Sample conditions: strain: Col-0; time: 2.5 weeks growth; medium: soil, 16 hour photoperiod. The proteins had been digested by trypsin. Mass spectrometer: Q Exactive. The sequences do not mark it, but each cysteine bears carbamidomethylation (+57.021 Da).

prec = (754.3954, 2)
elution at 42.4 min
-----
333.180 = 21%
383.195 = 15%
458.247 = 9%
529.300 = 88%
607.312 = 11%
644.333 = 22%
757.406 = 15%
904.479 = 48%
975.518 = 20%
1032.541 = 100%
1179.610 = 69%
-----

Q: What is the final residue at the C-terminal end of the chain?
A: Lysine, i.e. K.

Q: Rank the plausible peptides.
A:
* LGSAFGAFLDPVADK (almost certain)

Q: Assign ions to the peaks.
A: 1032.541 y10; 529.300 y5; 1179.610 y11; 904.479 y8; 644.333 y6; 333.180 y3; 975.518 y9; 757.406 y7; 383.195 internal DPVA; 458.247 b5-H2O

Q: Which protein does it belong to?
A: CDP-diacylglycerol--glycerol-3-phosphate 3-phosphatidyltransferase 1, chloroplastic/mitochondrial (PGPS1, O80952), residues 160 to 174; it is shared, with other genes numbering 1.

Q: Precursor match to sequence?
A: Computed m/z 754.3932, giving +2.9 ppm error.

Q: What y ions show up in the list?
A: y3, y5, y6, y7, y8, y9, y10 and y11.